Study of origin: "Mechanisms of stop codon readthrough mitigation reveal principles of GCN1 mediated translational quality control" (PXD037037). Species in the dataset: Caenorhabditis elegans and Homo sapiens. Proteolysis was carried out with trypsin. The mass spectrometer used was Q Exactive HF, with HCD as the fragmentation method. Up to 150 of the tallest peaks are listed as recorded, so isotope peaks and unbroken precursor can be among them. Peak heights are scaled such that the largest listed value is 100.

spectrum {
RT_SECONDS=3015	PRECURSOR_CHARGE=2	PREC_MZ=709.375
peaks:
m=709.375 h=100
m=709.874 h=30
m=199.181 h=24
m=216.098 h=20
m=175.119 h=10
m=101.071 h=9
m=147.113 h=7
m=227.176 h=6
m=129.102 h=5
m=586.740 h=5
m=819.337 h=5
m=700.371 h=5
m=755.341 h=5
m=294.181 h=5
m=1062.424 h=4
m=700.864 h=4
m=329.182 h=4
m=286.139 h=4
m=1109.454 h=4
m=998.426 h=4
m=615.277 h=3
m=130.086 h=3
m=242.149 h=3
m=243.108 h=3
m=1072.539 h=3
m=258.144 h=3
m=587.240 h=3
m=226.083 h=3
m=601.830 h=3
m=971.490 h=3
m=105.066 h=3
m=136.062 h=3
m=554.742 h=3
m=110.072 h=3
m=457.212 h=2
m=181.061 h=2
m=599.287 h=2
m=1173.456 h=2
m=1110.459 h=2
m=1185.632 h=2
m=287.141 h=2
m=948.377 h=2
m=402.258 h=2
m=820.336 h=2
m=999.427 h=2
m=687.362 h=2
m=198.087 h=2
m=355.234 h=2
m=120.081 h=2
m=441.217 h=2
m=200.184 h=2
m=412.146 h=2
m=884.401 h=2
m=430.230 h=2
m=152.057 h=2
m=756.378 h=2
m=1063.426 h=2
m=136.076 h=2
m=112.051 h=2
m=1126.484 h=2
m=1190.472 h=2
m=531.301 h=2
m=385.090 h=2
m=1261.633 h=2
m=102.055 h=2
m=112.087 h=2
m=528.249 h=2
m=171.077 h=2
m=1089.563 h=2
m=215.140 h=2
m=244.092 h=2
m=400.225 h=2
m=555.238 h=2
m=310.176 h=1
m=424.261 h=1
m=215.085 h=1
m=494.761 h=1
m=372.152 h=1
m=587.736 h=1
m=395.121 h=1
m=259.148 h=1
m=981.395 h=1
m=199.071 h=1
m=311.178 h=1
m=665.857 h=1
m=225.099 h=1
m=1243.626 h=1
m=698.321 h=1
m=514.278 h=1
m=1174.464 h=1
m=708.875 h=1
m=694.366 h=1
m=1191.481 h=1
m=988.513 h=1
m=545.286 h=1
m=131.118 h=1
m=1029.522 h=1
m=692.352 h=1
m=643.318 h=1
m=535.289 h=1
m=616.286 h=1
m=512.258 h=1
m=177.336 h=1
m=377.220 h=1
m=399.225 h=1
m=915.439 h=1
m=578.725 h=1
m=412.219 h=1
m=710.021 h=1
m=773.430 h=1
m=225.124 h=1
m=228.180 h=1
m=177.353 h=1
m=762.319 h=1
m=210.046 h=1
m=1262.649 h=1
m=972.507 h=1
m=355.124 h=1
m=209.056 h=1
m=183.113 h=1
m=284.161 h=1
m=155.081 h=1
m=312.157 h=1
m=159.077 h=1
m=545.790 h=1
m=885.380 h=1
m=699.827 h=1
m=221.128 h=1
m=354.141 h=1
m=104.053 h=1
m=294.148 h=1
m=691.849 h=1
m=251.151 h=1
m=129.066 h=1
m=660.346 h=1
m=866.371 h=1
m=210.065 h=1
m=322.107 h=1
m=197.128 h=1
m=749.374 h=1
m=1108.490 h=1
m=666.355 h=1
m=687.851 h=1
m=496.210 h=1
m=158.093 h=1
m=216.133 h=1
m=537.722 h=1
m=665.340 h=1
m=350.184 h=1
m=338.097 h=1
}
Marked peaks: y1 +R at 175.12, y3 +AR at 402.26, y4 +E at 531.30, y5 +E at 660.35, y6 +L at 773.43, y8 +SQ at 988.51, y8²⁺ at 494.76, y9 +T at 1089.56, y9²⁺ at 545.29, y10²⁺ +L at 601.83, y11²⁺ +Q at 665.86, b2 +SQ at 216.10, b3 +L at 329.18, b4 +T at 430.23, b11 at 1243.63, y1-NH3 at 158.09, y4-NH3 at 514.28, y5-NH3 at 643.32, y8-NH3 at 971.49, y9-NH3 at 1072.54, y10-NH3 at 1185.63, b2-H2O at 198.09, b2-NH3 at 199.07, b3-NH3 at 312.16, b4-H2O at 412.22, p-H2O²⁺ at 700.37, p²⁺ at 709.38, imm Q at 101.07, imm E at 102.06, imm R-NH3 at 112.09, y9²⁺ iso1 at 545.79, y11²⁺ iso1 at 666.36, p²⁺ iso1 at 709.87
Sequence: SQLTSQLEEARR
P(correct): 99%
Modified residues: none
Elemental formula: C57H100N20O22
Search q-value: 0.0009
Protein match: Myosin-4 (unc-54, P02566)
Protein positions: 1315-1326